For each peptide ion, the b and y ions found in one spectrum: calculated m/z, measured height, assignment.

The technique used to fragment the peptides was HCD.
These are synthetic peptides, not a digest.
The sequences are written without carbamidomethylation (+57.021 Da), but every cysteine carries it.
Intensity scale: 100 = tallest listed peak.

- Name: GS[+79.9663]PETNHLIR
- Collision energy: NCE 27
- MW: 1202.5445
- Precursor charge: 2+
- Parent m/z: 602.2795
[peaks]
MZ=175.119 h=19 label=y1
MZ=225.027 h=1 label=b2
MZ=288.203 h=11 label=y2
MZ=377.222 h=2 label=y6^2+
MZ=401.287 h=9 label=y3
MZ=441.743 h=1 label=y7^2+
MZ=490.270 h=100 label=y8^2+
MZ=538.346 h=14 label=y4
MZ=652.389 h=14 label=y5
MZ=753.437 h=33 label=y6
MZ=882.479 h=25 label=y7
MZ=979.532 h=4 label=y8
MZ=1029.440 h=2 label=b9

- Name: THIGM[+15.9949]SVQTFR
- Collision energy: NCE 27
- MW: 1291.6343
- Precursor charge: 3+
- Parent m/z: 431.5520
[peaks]
MZ=175.119 h=6 label=y1
MZ=239.114 h=7 label=b2
MZ=276.150 h=3 label=y4^2+
MZ=278.631 h=5 label=b5^2+
MZ=322.147 h=5 label=b6^2+
MZ=322.187 h=4 label=y2
MZ=325.685 h=3 label=y5^2+
MZ=352.198 h=5 label=b3
MZ=409.219 h=7 label=b4
MZ=423.235 h=22 label=y3
MZ=551.294 h=100 label=y4
MZ=556.255 h=14 label=b5
MZ=643.287 h=28 label=b6
MZ=650.362 h=3 label=y5
MZ=737.394 h=2 label=y6
MZ=742.355 h=2 label=b7

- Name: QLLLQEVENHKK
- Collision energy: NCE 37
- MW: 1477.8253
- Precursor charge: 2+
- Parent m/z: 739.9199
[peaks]
MZ=147.113 h=13 label=y1
MZ=242.150 h=100 label=b2
MZ=275.208 h=23 label=y2
MZ=355.234 h=80 label=b3
MZ=412.267 h=39 label=y3
MZ=468.318 h=5 label=b4
MZ=526.310 h=24 label=y4
MZ=562.807 h=3 label=y9^2+
MZ=655.352 h=24 label=y5
MZ=666.867 h=3 label=b11^2+
MZ=754.421 h=25 label=y6
MZ=883.463 h=32 label=y7
MZ=1011.522 h=26 label=y8
MZ=1124.606 h=42 label=y9
MZ=1237.690 h=26 label=y10

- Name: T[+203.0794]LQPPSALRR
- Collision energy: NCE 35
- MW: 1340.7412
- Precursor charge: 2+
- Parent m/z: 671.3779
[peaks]
MZ=175.119 h=26 label=y1
MZ=350.217 h=8 label=y6^2+
MZ=398.743 h=100 label=y7^2+
MZ=462.772 h=18 label=y8^2+
MZ=519.314 h=8 label=y9^2+
MZ=602.373 h=2 label=y5
MZ=699.426 h=14 label=y6
MZ=796.479 h=64 label=y7
MZ=924.537 h=6 label=y8

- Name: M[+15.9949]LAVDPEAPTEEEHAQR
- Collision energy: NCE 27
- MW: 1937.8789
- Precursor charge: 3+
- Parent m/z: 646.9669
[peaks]
MZ=175.119 h=3 label=y1
MZ=256.140 h=1 label=y4^2+
MZ=261.127 h=40 label=b2
MZ=303.178 h=2 label=y2
MZ=332.164 h=34 label=b3
MZ=374.215 h=3 label=y3
MZ=431.232 h=8 label=b4
MZ=500.228 h=2 label=y8^2+
MZ=511.274 h=5 label=y4
MZ=546.259 h=8 label=b5
MZ=548.755 h=23 label=y9^2+
MZ=584.273 h=19 label=y10^2+
MZ=640.316 h=10 label=y5
MZ=648.794 h=3 label=y11^2+
MZ=697.321 h=100 label=y12^2+
MZ=754.834 h=32 label=y13^2+
MZ=769.359 h=4 label=y6
MZ=772.355 h=2 label=b7
MZ=804.368 h=24 label=y14^2+
MZ=839.887 h=27 label=y15^2+
MZ=843.392 h=3 label=b8
MZ=896.429 h=3 label=y16^2+
MZ=898.401 h=3 label=y7
MZ=999.449 h=3 label=y8
MZ=1096.502 h=37 label=y9
MZ=1167.539 h=7 label=y10
MZ=1296.582 h=2 label=y11
MZ=1393.634 h=3 label=y12

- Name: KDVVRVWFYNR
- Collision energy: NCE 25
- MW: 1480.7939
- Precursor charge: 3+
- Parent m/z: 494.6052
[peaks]
MZ=244.129 h=1 label=b2
MZ=452.225 h=2 label=y3
MZ=520.775 h=1 label=y7^2+
MZ=570.309 h=7 label=y8^2+
MZ=599.294 h=4 label=y4
MZ=619.843 h=26 label=y9^2+
MZ=677.357 h=100 label=y10^2+
MZ=785.373 h=1 label=y5

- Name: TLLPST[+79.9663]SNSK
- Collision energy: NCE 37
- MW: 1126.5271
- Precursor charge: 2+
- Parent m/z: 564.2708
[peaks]
MZ=147.113 h=15 label=y1
MZ=215.139 h=100 label=b2
MZ=234.145 h=11 label=y2
MZ=400.663 h=30 label=y7^2+
MZ=435.220 h=20 label=y4
MZ=457.205 h=4 label=y8^2+
MZ=800.319 h=35 label=y7
MZ=913.403 h=4 label=y8

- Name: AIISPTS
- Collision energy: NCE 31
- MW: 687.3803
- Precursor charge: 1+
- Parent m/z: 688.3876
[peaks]
MZ=185.128 h=24 label=b2
MZ=207.098 h=14 label=y2
MZ=298.213 h=18 label=b3
MZ=304.150 h=100 label=y3
MZ=385.245 h=16 label=b4
MZ=391.182 h=39 label=y4
MZ=583.345 h=3 label=b6